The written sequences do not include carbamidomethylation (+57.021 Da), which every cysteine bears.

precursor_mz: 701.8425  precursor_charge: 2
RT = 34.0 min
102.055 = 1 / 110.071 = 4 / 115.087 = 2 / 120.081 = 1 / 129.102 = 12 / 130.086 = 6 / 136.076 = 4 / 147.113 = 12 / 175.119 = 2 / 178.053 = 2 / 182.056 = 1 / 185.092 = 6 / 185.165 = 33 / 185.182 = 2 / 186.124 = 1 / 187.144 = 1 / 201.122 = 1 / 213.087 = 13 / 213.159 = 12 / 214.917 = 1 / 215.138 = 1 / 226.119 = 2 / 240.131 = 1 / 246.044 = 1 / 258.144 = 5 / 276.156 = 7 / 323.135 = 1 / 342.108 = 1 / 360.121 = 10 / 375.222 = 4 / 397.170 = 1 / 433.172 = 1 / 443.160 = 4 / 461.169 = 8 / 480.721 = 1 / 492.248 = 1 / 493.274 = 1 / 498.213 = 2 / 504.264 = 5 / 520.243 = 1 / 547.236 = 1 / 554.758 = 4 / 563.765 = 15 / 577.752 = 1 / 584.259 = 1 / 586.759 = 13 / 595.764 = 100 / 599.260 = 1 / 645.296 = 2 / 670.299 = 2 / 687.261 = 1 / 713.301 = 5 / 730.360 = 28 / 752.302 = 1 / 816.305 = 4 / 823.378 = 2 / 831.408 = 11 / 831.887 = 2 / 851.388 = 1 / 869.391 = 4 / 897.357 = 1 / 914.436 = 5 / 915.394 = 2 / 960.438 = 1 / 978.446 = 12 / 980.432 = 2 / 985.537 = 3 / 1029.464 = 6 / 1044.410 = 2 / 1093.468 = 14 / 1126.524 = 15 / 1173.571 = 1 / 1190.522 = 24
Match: IVPDM[Oxidation]TPEEVEK [0.99]
Modified residues: oxidation on M5
Mass error: +0.5 ppm
Intensity explained: 80%
Bonds covered: 10 of 11
Source protein: Peptidase M20 dimerisation domain-containing protein (A0A7M7HCK2)
Species: Nasonia vitripennis
Measured neutral mass: 1401.670 Da
Fragment annotation:
102.055  imm(E)
129.102  y1-18
130.086  y1-17
147.113  y1
185.092  internal-PD-28
185.165  a2
213.087  internal-PD
213.159  b2
258.144  y2-18
276.156  y2
360.121  internal-PDM[Oxidation]
375.222  y3
461.169  internal-PDM[Oxidation]T
480.721  y8-18^2
504.264  y4
547.236  y9^2
563.765  y10-64^2
584.259  internal-PEEVE
586.759  y10-18^2
595.764  y10^2
645.296  y11^2
687.261  internal-PDM[Oxidation]TPE
730.360  y6
831.408  y7
960.438  y8-18
978.446  y8
1093.468  y9
1126.524  y10-64
1190.522  y10

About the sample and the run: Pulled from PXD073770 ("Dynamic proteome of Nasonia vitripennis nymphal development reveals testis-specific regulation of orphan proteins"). Organism of origin: Nasonia vitripennis. Cleaved with trypsin. Mass spectrometer used: Q Exactive HF.